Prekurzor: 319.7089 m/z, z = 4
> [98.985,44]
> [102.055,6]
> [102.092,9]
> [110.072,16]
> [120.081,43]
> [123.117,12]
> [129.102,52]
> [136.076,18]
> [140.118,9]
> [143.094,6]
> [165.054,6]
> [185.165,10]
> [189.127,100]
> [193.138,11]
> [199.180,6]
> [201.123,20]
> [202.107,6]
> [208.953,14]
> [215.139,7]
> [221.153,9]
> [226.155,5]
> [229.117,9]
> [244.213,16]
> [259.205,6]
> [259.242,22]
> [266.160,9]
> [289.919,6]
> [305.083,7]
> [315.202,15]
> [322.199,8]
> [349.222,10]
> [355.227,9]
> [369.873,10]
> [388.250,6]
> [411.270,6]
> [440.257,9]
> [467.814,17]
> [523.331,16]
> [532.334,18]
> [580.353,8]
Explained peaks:
immonium E: 102.055
immonium H: 110.072
a2: 185.165
y2-NH3: 201.123
y3: 315.202
y9+++: 355.227
y10+++: 388.250
y7++: 411.270
y8++: 467.814
y9-H2O++: 523.331
y9++: 532.334
y5: 580.353
Putative peptide: LVELLKHKPKA
ID confidence: high
Alternatives: none in contention
Molecular formula: C60H106N16O14
Calculated monoisotopic mass: 1274.8074 Da
Precursor error: -0.7 ppm
Matched intensity: 24%
Species: Bos taurus
Precursor neutral mass: 1274.806 Da
Order not fixed by the main ion series: L5-K6, H7-K8, P9-A11

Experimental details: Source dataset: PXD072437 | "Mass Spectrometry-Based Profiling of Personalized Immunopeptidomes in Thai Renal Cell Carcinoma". Species sampled: Homo sapiens. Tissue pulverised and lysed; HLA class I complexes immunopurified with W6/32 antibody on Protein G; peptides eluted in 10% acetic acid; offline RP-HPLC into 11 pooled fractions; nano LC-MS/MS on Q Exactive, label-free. Recorded for this sample: material: kidney tumour tissue; clinical group: renal cell carcinoma; extract: HLA class I immunopeptides (W6/32 immunoprecipitation); fraction: 2. No enzymatic digestion preceded the measurement of these peptides. Source instrument: Q Exactive HF.